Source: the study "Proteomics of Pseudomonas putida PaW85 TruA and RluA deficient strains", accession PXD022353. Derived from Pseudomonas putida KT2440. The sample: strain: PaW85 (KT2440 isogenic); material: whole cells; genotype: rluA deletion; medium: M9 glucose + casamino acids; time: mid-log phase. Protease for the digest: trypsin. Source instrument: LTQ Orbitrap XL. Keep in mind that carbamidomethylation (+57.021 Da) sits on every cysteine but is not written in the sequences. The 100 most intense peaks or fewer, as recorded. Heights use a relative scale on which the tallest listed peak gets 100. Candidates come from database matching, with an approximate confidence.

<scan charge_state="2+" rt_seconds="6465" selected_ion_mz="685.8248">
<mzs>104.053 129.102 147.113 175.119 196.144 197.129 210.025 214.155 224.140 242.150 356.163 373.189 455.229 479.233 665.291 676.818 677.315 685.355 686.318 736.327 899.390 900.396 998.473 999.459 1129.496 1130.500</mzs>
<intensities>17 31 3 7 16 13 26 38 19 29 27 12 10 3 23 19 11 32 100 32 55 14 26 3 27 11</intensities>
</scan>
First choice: QLMVYAGESNMK
How sure: 99%
Mods: none
Calculated mass: 1369.6370 Da
Mass error: -1.4 ppm
Matched intensity: 67%
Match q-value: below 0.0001
Organism: Pseudomonas putida
Neutral mass: 1369.635 Da
Fragment ions: 104.053 is imm M, 129.102 is y1-H2O, 147.113 is y1, 214.155 is a2, 224.140 is b2-H2O, 242.150 is b2, 356.163 is b3-NH3, 373.189 is b3, 455.229 is b4-NH3, 479.233 is y4, 665.291 is y6, 676.818 is precursor-H2O^2, 677.315 is precursor-H2O^2 iso1, 736.327 is y7, 899.390 is y8, 900.396 is y8 iso1, 998.473 is y9, 1129.496 is y10, 1130.500 is y10 iso1